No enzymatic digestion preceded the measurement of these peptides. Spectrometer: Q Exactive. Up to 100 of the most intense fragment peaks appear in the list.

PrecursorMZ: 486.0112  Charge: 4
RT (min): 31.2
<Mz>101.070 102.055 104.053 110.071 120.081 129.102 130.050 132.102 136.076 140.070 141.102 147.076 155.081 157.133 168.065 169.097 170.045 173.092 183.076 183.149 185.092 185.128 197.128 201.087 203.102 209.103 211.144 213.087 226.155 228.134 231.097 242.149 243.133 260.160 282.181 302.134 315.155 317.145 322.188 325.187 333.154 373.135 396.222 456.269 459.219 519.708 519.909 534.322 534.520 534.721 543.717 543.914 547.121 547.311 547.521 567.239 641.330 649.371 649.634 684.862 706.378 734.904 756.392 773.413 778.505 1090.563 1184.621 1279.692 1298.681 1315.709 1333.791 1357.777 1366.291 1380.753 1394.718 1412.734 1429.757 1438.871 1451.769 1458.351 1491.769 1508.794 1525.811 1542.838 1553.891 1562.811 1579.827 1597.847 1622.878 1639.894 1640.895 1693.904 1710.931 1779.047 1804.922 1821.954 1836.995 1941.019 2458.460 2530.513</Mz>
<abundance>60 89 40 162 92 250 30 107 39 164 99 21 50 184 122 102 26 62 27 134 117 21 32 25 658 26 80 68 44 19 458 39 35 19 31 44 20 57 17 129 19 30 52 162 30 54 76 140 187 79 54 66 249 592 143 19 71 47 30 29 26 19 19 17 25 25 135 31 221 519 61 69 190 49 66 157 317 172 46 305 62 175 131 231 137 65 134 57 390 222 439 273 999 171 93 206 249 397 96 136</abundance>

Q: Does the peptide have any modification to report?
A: None to report.

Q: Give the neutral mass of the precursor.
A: A neutral mass of 1940.016 Da follows from (m/z − 1.00728) × 4.

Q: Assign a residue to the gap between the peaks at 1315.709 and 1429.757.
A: The separation is 114.048, consistent with asparagine (N) at residue mass 114.043.

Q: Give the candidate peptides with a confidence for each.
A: TEAPLNPKANREKMTQI, probability 99%

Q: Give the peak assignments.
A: [(101.070, "imm. Q"), (102.055, "imm. E"), (104.053, "imm. M"), (132.102, "y1"), (141.102, "int AP-CO"), (169.097, "int AP"), (173.092, "int EA-CO"), (183.076, "int EA-H2O"), (183.149, "int PL-CO"), (201.087, "int EA"), (203.102, "a2"), (211.144, "int PL"), (213.087, "b2-H2O"), (226.155, "int PK"), (228.134, "int LN"), (231.097, "b2"), (242.149, "y2-H2O"), (243.133, "y2-NH3"), (260.160, "y2"), (282.181, "int APL"), (302.134, "b3"), (325.187, "int PLN"), (396.222, "int APLN"), (706.378, "y12-H2O 2+"), (1090.563, "y9"), (1298.681, "y11-NH3"), (1315.709, "y11"), (1412.734, "y12-NH3"), (1429.757, "y12"), (1525.811, "y13-NH3"), (1542.838, "y13"), (1562.811, "b14-H2O"), (1622.878, "y14-NH3"), (1639.894, "y14"), (1693.904, "y15-NH3"), (1710.931, "y15"), (1821.954, "y16-H2O"), (1941.019, "p")]

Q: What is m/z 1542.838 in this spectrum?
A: It is y13 at m/z 1542.838: the last 13 residues (LNPKANREKMTQI), charge 1+.

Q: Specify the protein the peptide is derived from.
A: Actin, cytoplasmic 2 (ACTG1, P63261), residues 106 to 122 (not unique: other genes encoding it, 9).